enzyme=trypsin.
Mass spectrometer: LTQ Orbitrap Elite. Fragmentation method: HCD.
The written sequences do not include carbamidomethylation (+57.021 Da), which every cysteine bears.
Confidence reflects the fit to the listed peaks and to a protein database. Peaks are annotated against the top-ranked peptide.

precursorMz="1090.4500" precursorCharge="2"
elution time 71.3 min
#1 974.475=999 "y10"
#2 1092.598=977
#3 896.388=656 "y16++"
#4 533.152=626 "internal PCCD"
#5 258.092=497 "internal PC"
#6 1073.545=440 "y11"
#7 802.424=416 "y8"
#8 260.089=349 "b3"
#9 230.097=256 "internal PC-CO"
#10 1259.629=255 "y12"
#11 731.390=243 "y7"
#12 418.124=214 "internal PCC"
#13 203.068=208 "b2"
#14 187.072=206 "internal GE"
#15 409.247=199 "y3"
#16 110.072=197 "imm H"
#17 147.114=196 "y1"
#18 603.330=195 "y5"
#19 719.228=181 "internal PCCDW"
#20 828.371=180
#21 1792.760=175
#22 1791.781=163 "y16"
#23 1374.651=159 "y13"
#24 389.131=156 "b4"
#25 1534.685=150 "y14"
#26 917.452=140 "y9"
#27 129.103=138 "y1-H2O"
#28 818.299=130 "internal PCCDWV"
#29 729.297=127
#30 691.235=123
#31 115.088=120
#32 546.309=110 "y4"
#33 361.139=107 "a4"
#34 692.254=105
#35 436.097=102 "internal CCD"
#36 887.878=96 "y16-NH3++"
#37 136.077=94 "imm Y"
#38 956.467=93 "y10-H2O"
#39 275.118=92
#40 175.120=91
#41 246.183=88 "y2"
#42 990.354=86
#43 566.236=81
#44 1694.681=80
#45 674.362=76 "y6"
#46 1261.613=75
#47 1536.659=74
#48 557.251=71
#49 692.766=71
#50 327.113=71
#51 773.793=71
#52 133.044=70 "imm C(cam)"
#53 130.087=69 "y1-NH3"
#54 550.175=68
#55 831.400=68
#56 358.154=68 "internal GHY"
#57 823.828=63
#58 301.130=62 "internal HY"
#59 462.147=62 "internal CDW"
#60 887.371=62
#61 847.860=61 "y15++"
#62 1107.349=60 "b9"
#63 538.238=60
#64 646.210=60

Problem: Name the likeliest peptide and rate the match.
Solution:
  SDGEPCCDWVGDAGAGHYVK | high, 99%

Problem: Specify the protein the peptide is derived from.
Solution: 6-phosphogluconate dehydrogenase, decarboxylating (DOR14, O13287), residues 189 to 208; number of other genes with the same peptide: 1.